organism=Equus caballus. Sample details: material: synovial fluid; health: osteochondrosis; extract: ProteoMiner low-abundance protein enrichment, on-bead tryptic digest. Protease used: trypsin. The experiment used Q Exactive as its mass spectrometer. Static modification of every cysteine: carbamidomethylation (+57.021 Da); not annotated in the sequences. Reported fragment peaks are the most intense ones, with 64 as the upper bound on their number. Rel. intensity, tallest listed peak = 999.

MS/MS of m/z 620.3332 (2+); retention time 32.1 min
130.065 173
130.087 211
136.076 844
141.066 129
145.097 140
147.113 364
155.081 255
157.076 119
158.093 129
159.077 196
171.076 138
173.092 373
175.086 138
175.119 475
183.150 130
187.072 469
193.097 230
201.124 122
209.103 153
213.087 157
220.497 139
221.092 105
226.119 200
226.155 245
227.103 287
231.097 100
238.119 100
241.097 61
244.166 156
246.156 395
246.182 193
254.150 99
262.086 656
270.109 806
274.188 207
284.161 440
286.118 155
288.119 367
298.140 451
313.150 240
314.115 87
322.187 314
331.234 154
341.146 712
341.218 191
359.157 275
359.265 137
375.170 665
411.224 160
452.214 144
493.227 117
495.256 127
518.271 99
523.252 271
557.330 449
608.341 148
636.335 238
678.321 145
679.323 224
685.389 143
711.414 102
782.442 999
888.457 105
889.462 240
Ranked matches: {"GETAVPGAPEALK": 0.99}
Mods: none; Theoretical neutral mass: 1238.6507 Da; Matched intensity: 39%; Cleavages seen: 8 of 12; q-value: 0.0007; Source protein: Glycerol-3-phosphate phosphatase (PGP, F6ZBD7); Position in protein: 42-54; Taxon: Equus caballus; Order not shown by the fragments: G1-E2, G7-A8, P9-E10, A11-L12
Annotated peaks: {"147.113": "y1+", "331.234": "y3+", "557.330": "y5+", "685.389": "y7+", "782.442": "y8+", "187.072": "b2+", "288.119": "b3+", "359.157": "b4+", "130.087": "y1-NH3+", "270.109": "b3-H2O+", "341.146": "b4-H2O+", "159.077": "a2+", "226.119": "int PGA", "254.150": "int VPG", "298.140": "int APE", "411.224": "int PEAL", "452.214": "int PGAPE", "523.252": "int PGAPEA"}